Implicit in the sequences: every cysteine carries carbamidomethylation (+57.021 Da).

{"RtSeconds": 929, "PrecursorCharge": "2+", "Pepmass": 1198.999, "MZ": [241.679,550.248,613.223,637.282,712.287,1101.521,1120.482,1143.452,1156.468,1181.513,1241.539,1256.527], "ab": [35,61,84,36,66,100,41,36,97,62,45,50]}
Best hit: GSDHTDVCGNVVGSSGGSSSSGGSDK [60%]; another sequence or form [40%]
Ion assignments:
  550.248 y6
  613.223 b6
  637.282 y7
  712.287 b7
  1156.468 y14
  1241.539 b12

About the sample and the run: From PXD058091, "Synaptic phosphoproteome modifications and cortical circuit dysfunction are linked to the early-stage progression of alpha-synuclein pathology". Sample source (organism): Mus musculus. Digest: trypsin. Instrument: Orbitrap Fusion Lumos, HCD.